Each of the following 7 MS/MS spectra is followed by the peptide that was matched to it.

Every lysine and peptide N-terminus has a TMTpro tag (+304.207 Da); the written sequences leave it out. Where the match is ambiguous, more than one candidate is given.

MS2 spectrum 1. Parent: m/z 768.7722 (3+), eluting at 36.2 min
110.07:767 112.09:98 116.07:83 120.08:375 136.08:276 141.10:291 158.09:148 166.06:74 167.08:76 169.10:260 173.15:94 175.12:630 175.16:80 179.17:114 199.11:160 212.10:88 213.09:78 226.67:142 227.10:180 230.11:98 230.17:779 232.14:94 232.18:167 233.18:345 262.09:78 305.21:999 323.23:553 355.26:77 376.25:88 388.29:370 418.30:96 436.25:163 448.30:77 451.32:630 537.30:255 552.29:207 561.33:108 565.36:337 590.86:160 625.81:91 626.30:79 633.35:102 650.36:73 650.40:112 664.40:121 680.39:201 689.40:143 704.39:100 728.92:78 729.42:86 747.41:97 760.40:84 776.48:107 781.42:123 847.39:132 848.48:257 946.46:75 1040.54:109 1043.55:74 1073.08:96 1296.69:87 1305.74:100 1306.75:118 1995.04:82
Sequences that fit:
1. KGTVEGFEPADNK [99%]
Peak annotations:
110.07 767 ?
112.09 98 ?
116.07 83 ?
120.08 375 imm(F)
136.08 276 ?
141.10 291 ?
158.09 148 ?
166.06 74 ?
167.08 76 ?
169.10 260 ?
173.15 94 ?
175.12 630 ?
175.16 80 ?
179.17 114 ?
199.11 160 ?
212.10 88 ?
213.09 78 ?
226.67 142 ?
227.10 180 ?
230.11 98 ?
230.17 779 ?
232.14 94 ?
232.18 167 ?
233.18 345 ?
262.09 78 ?
305.21 999 tag ion
323.23 553 ?
355.26 77 ?
376.25 88 ?
388.29 370 ?
418.30 96 ?
436.25 163 ?
448.30 77 b3++
451.32 630 y1
537.30 255 ?
552.29 207 ?
561.33 108 ?
565.36 337 y2
590.86 160 b6++
625.81 91 ?
626.30 79 ?
633.35 102 ?
650.36 73 ?
650.40 112 ?
664.40 121 b7++
680.39 201 y3
689.40 143 ?
704.39 100 ?
728.92 78 b8++
729.42 86 b8++ isotope
747.41 97 ?
760.40 84 ?
776.48 107 ?
781.42 123 ?
847.39 132 ?
848.48 257 y5
946.46 75 ?
1040.54 109 ?
1043.55 74 ?
1073.08 96 ?
1296.69 87 ?
1305.74 100 ?
1306.75 118 ?
1995.04 82 ?

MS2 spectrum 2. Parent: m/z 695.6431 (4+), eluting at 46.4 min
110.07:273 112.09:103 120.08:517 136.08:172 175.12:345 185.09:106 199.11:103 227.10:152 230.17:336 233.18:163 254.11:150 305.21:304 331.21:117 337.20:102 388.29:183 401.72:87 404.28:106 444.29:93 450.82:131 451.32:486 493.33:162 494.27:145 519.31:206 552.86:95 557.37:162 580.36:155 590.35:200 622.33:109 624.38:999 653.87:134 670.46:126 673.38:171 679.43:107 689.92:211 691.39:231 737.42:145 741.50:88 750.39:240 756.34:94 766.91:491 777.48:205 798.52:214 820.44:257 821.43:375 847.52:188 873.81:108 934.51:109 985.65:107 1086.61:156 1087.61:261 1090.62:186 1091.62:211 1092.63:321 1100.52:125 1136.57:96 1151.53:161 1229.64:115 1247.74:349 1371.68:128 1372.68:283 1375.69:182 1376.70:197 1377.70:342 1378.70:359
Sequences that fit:
1. RILAGLGFDPEMQNRPTQK [90%]
Peak annotations:
110.07 273 ?
112.09 103 imm(R-NH3)
120.08 517 imm(F)
136.08 172 ?
175.12 345 ?
185.09 106 ?
199.11 103 ?
227.10 152 ?
230.17 336 ?
233.18 163 ?
254.11 150 ?
305.21 304 tag ion
331.21 117 ?
337.20 102 ?
388.29 183 ?
401.72 87 ?
404.28 106 ?
444.29 93 ?
450.82 131 ?
451.32 486 y1
493.33 162 b7++
494.27 145 ?
519.31 206 ?
552.86 95 ?
557.37 162 b2-NH3
580.36 155 ?
590.35 200 ?
622.33 109 ?
624.38 999 b9++
653.87 134 y8++
670.46 126 b3-NH3
673.38 171 ?
679.43 107 ?
689.92 211 ?
691.39 231 ?
737.42 145 b11++
741.50 88 b4-NH3
750.39 240 ?
756.34 94 PEMQNR internal
766.91 491 y10++
777.48 205 y4
798.52 214 b5-NH3
820.44 257 ?
821.43 375 ?
847.52 188 ?
873.81 108 ?
934.51 109 ?
985.65 107 b7
1086.61 156 ?
1087.61 261 ?
1090.62 186 ?
1091.62 211 ?
1092.63 321 ?
1100.52 125 ?
1136.57 96 ?
1151.53 161 ?
1229.64 115 ?
1247.74 349 b9
1371.68 128 ?
1372.68 283 ?
1375.69 182 ?
1376.70 197 ?
1377.70 342 ?
1378.70 359 ?

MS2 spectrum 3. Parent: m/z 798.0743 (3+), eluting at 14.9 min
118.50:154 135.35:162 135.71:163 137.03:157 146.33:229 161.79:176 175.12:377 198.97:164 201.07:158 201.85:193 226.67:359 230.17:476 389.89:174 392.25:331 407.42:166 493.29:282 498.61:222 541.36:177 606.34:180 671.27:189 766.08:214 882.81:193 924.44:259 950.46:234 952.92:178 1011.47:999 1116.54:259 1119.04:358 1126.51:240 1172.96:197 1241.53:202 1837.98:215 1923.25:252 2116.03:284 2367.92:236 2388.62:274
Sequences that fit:
1. STPKEDDSSASTSQSTR [90%]
Peak annotations:
118.50 154 ?
135.35 162 ?
135.71 163 ?
137.03 157 ?
146.33 229 ?
161.79 176 ?
175.12 377 y1
198.97 164 ?
201.07 158 ?
201.85 193 ?
226.67 359 ?
230.17 476 ?
389.89 174 ?
392.25 331 b1
407.42 166 ?
493.29 282 b2
498.61 222 ?
541.36 177 ?
606.34 180 ?
671.27 189 ?
766.08 214 ?
882.81 193 ?
924.44 259 y9
950.46 234 y15++
952.92 178 ?
1011.47 999 y10
1116.54 259 ?
1119.04 358 ?
1126.51 240 y11
1172.96 197 ?
1241.53 202 y12
1837.98 215 ?
1923.25 252 ?
2116.03 284 ?
2367.92 236 ?
2388.62 274 ?

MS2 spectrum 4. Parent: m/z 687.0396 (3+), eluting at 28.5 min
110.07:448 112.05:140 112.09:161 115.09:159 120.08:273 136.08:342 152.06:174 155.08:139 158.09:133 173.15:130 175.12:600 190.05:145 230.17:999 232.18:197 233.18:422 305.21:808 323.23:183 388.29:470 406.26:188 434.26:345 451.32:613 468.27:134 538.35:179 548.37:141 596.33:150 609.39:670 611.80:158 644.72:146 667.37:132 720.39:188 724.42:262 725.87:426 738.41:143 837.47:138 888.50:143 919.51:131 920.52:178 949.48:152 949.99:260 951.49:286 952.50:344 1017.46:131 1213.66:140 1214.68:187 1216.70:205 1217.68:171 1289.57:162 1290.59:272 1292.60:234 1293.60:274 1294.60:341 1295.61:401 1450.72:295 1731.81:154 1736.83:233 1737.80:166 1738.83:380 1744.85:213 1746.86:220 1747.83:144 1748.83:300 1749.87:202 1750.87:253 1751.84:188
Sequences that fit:
1. EFRGQENGLDGTK [90%]
Peak annotations:
110.07 448 ?
112.05 140 ?
112.09 161 imm(R-NH3)
115.09 159 ?
120.08 273 imm(F)
136.08 342 ?
152.06 174 ?
155.08 139 ?
158.09 133 ?
173.15 130 ?
175.12 600 ?
190.05 145 ?
230.17 999 ?
232.18 197 ?
233.18 422 ?
305.21 808 tag ion
323.23 183 ?
388.29 470 ?
406.26 188 a1
434.26 345 b1
451.32 613 y1
468.27 134 ?
538.35 179 ?
548.37 141 ?
596.33 150 ?
609.39 670 y3
611.80 158 b8++
644.72 146 ?
667.37 132 ?
720.39 188 b3-NH3
724.42 262 y4
725.87 426 b10++
738.41 143 ?
837.47 138 ?
888.50 143 ?
919.51 131 ?
920.52 178 ?
949.48 152 ?
949.99 260 ?
951.49 286 ?
952.50 344 ?
1017.46 131 ?
1213.66 140 ?
1214.68 187 ?
1216.70 205 ?
1217.68 171 ?
1289.57 162 ?
1290.59 272 ?
1292.60 234 ?
1293.60 274 ?
1294.60 341 ?
1295.61 401 ?
1450.72 295 b10
1731.81 154 ?
1736.83 233 ?
1737.80 166 ?
1738.83 380 ?
1744.85 213 ?
1746.86 220 ?
1747.83 144 ?
1748.83 300 ?
1749.87 202 ?
1750.87 253 ?
1751.84 188 ?

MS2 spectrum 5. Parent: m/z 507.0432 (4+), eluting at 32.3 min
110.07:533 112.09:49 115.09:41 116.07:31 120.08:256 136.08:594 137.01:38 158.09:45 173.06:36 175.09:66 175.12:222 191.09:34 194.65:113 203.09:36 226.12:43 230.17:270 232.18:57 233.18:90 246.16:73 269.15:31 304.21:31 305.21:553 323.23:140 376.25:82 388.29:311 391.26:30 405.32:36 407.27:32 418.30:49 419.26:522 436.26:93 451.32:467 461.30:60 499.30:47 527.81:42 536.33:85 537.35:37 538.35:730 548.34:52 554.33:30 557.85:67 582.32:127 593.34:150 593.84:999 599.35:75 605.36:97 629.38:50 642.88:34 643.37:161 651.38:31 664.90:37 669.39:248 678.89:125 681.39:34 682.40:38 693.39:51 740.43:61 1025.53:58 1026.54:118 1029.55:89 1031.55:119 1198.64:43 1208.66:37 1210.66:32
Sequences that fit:
1. NYKGDVAMSK [99%]
Peak annotations:
110.07 533 ?
112.09 49 ?
115.09 41 ?
116.07 31 ?
120.08 256 ?
136.08 594 imm(Y)
137.01 38 ?
158.09 45 ?
173.06 36 GD internal
175.09 66 AM-CO internal
175.12 222 ?
191.09 34 ?
194.65 113 ?
203.09 36 AM internal
226.12 43 ?
230.17 270 ?
232.18 57 ?
233.18 90 ?
246.16 73 ?
269.15 31 ?
304.21 31 ?
305.21 553 tag ion
323.23 140 ?
376.25 82 ?
388.29 311 ?
391.26 30 a1
405.32 36 ?
407.27 32 ?
418.30 49 ?
419.26 522 b1
436.26 93 ?
451.32 467 y1
461.30 60 ?
499.30 47 b3-NH3++
527.81 42 b4-NH3++
536.33 85 b4++
537.35 37 ?
538.35 730 y2
548.34 52 ?
554.33 30 a2
557.85 67 ?
582.32 127 b2
593.34 150 ?
593.84 999 b5++
599.35 75 ?
605.36 97 KGD internal
629.38 50 ?
642.88 34 ?
643.37 161 b6++
651.38 31 y3-H2O
664.90 37 ?
669.39 248 y3
678.89 125 b7++
681.39 34 ?
682.40 38 ?
693.39 51 ?
740.43 61 y4
1025.53 58 ?
1026.54 118 ?
1029.55 89 ?
1031.55 119 ?
1198.64 43 ?
1208.66 37 ?
1210.66 32 ?

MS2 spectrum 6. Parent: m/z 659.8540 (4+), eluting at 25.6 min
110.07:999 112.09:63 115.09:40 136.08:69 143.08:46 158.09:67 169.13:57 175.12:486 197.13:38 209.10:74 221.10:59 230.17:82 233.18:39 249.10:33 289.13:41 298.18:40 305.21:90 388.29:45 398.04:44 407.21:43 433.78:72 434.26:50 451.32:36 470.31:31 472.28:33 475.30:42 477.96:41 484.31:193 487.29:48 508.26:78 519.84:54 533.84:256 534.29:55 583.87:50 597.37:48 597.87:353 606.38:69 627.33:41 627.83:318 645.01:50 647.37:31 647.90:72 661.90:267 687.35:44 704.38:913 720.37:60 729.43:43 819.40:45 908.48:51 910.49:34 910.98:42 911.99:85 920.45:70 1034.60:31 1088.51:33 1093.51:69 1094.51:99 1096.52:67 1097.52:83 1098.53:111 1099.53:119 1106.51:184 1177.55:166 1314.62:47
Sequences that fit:
1. EKTVQQHAGETDPVTTMR [99%]
Peak annotations:
110.07 999 imm(H)
112.09 63 imm(R-NH3)
115.09 40 ?
136.08 69 ?
143.08 46 ?
158.09 67 y1-NH3
169.13 57 PV-CO internal
175.12 486 y1
197.13 38 PV internal
209.10 74 HA internal
221.10 59 ?
230.17 82 ?
233.18 39 ?
249.10 33 ?
289.13 41 y2-NH3
298.18 40 PVT internal
305.21 90 tag ion
388.29 45 ?
398.04 44 ?
407.21 43 y3
433.78 72 b2++
434.26 50 b1
451.32 36 ?
470.31 31 ?
472.28 33 ?
475.30 42 b3-H2O++
477.96 41 ?
484.31 193 b3++
487.29 48 b7+++
508.26 78 y4
519.84 54 ?
533.84 256 b4++
534.29 55 ?
583.87 50 ?
597.37 48 ?
597.87 353 b5++
606.38 69 ?
627.33 41 ?
627.83 318 ?
645.01 50 b12+++
647.37 31 ?
647.90 72 ?
661.90 267 b6++
687.35 44 y6-NH3
704.38 913 y6
720.37 60 ?
729.43 43 ?
819.40 45 y7
908.48 51 ?
910.49 34 ?
910.98 42 ?
911.99 85 ?
920.45 70 y8
1034.60 31 ?
1088.51 33 y10-H2O
1093.51 69 ?
1094.51 99 ?
1096.52 67 ?
1097.52 83 ?
1098.53 111 ?
1099.53 119 ?
1106.51 184 y10
1177.55 166 y11
1314.62 47 y12

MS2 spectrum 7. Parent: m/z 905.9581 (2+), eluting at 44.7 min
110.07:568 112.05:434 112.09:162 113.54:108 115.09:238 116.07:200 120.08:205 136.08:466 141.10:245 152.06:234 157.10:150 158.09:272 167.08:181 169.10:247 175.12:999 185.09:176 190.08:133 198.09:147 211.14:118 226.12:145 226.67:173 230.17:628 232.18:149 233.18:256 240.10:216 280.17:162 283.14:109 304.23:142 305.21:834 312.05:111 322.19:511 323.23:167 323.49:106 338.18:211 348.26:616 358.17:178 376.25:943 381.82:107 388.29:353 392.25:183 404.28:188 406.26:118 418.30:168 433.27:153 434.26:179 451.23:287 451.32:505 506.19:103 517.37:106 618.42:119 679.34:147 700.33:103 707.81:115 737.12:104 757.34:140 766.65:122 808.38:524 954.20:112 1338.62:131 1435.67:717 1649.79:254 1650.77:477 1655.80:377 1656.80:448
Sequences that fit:
1. APSLTNDEVEEFR [99%]
Peak annotations:
110.07 568 ?
112.05 434 ?
112.09 162 imm(R-NH3)
113.54 108 ?
115.09 238 ?
116.07 200 ?
120.08 205 imm(F)
136.08 466 ?
141.10 245 ?
152.06 234 ?
157.10 150 ?
158.09 272 y1-NH3
167.08 181 ?
169.10 247 ?
175.12 999 y1
185.09 176 ?
190.08 133 ?
198.09 147 ?
211.14 118 ?
226.12 145 ?
226.67 173 ?
230.17 628 ?
232.18 149 ?
233.18 256 ?
240.10 216 ?
280.17 162 ?
283.14 109 ?
304.23 142 ?
305.21 834 tag ion
312.05 111 ?
322.19 511 y2
323.23 167 ?
323.49 106 ?
338.18 211 ?
348.26 616 a1
358.17 178 ?
376.25 943 b1
381.82 107 ?
388.29 353 ?
392.25 183 ?
404.28 188 ?
406.26 118 ?
418.30 168 ?
433.27 153 ?
434.26 179 ?
451.23 287 y3
451.32 505 ?
506.19 103 ?
517.37 106 ?
618.42 119 ?
679.34 147 y5
700.33 103 ?
707.81 115 ?
737.12 104 ?
757.34 140 ?
766.65 122 ?
808.38 524 y6
954.20 112 ?
1338.62 131 y11
1435.67 717 y12
1649.79 254 ?
1650.77 477 ?
1655.80 377 ?
1656.80 448 ?

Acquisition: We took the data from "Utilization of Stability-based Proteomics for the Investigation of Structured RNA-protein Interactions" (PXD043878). The sample analysed here came from Homo sapiens. LNCaP nuclear lysates treated with RNA ligands; SPROX, TPP or triple helix pulldown; iFASP digestion, TMT 16-plex labelling, offline C18 cleanup; LC-MS/MS on Orbitrap Exploris 480. Recorded for this sample: strain: LNCaP; material: nuclear lysate. Digest: trypsin. MS2 spectra: HCD, acquired on Orbitrap Exploris 480.